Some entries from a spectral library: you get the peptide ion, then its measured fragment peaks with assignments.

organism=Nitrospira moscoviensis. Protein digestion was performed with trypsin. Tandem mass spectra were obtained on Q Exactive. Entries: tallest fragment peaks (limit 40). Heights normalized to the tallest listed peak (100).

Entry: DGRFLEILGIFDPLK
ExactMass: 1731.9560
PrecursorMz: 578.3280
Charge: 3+
mass_to_charge: [120.081, 129.103, 130.087, 136.076, 143.118, 147.113, 171.113, 183.149, 199.182, 201.087, 211.144, 229.156, 233.166, 243.134, 254.097, 260.197, 263.104, 275.995, 281.163, 284.197, 290.119, 314.115, 329.158, 355.071, 356.072, 357.250, 416.152, 433.213, 472.281, 589.310, 603.329, 619.346, 690.354, 718.352, 732.436, 789.452, 803.439, 831.437, 902.538, 1001.544]
rel: [21, 14, 9, 7, 18, 23, 8, 19, 4, 8, 16, 3, 4, 3, 6, 11, 4, 4, 6, 3, 5, 8, 7, 5, 6, 81, 5, 3, 12, 11, 6, 19, 11, 100, 5, 49, 11, 37, 8, 11]
label: ["Imm-F", "y1-18", "y1-17", null, "int LG-28", "y1", "int LG", "int PL-28", null, null, "int PL", null, null, "int LE", null, "y2", "int FD", null, null, "int ILG", null, null, "b3", null, null, "y3", null, null, "y4", "b5", null, "y5", "a6", "b6", "y6", "y7", "a7", "b7", "y8", "b9"]
Certainty: near certain, 99%

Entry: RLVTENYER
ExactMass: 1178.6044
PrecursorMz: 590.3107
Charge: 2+
mass_to_charge: [84.082, 86.097, 102.056, 110.072, 112.088, 115.087, 120.082, 123.081, 129.103, 130.087, 136.076, 140.082, 147.113, 156.077, 157.109, 158.093, 169.086, 175.119, 183.150, 197.130, 203.104, 225.171, 231.098, 253.167, 272.172, 283.145, 311.140, 399.175, 559.291, 581.265, 581.800, 599.352, 713.393, 811.353, 848.456, 910.419, 977.498, 1005.491, 1023.501, 1120.554]
rel: [27, 32, 20, 25, 23, 12, 21, 13, 33, 8, 56, 9, 12, 14, 17, 16, 7, 100, 16, 8, 13, 24, 11, 10, 8, 22, 9, 8, 32, 12, 33, 8, 19, 12, 9, 14, 9, 19, 22, 10]
label: [null, "Imm-L/I", "Imm-E", null, "Imm-R-17", null, null, null, null, null, "Imm-Y", null, null, null, "y1-18", "y1-17", null, "y1", null, null, "int TE-28", null, "int TE", "b2-17", null, null, null, null, null, "y4", "precursor-17(2+)", "b5", "b6", "y6", null, "y7", "a8", "b8", "y8", null]
Certainty: near certain, 99%

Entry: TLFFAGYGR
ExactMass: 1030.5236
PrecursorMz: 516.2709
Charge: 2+
mass_to_charge: [72.082, 74.061, 84.045, 84.082, 86.097, 87.056, 88.040, 101.072, 102.056, 110.072, 112.087, 120.081, 127.087, 129.103, 130.066, 136.076, 141.103, 143.118, 147.113, 155.082, 157.097, 158.092, 169.098, 175.119, 186.124, 187.144, 197.128, 204.135, 214.119, 215.115, 215.139, 233.165, 267.150, 295.144, 378.177, 452.226, 471.294, 523.263, 670.332, 817.400]
rel: [25, 6, 7, 7, 40, 3, 3, 11, 6, 8, 3, 52, 3, 17, 3, 17, 4, 6, 4, 3, 3, 4, 5, 12, 22, 100, 3, 3, 4, 4, 34, 3, 13, 6, 3, 12, 13, 25, 21, 27]
label: [null, "a1", null, null, "Imm-L/I", null, null, null, null, null, "Imm-R-17", "Imm-F", null, null, null, "Imm-Y", null, null, null, null, null, "y1-17", null, "y1", null, "a2", "b2-18", null, null, "y2-17", "b2", null, "int FF-28", "int FF", "y3-17", "y4", null, "y5", "y6", "y7"]
Certainty: near certain, 99%